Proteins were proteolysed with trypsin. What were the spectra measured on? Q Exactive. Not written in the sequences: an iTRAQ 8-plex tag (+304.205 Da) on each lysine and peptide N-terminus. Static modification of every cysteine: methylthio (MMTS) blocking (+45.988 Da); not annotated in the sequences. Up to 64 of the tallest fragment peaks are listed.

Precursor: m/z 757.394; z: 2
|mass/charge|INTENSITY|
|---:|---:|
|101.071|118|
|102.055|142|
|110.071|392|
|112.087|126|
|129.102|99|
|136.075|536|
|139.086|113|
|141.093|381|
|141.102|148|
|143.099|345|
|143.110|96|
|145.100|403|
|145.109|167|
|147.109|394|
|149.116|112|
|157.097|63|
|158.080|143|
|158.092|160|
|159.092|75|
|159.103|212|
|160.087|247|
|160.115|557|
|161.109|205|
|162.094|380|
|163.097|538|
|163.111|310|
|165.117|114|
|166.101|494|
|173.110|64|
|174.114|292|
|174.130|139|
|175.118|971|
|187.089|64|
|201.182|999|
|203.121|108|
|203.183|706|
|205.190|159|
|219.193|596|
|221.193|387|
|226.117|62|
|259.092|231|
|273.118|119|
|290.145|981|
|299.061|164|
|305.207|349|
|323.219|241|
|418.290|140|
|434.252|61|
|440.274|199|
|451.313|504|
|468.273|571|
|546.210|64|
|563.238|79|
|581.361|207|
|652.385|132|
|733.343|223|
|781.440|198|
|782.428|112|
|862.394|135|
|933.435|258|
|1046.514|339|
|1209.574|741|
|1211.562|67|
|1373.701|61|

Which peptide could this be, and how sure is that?
YLAEVATGDDR
Estimated confidence: confident

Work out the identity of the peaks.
{"175.118": "y1", "290.145": "y2", "563.238": "y5", "733.343": "y7", "862.394": "y8", "933.435": "y9", "1046.514": "y10", "468.273": "b1", "581.361": "b2", "652.385": "b3", "781.440": "b4", "158.092": "y1-NH3", "273.118": "y2-NH3", "546.210": "y5-NH3", "440.274": "a1", "102.055": "immonium E", "112.087": "immonium R-NH3", "136.075": "immonium Y"}

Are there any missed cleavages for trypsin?
Zero.

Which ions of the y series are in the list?
y1, y2, y5, y7, y8, y9 and y10.

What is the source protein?
14-3-3-like protein 2 (ftt-2, A0A0V1ITI5), residues 129 to 139.

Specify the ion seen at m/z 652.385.
Assignment for m/z 652.385: b3, i.e. the first 3 residues (YLA), charge 1+.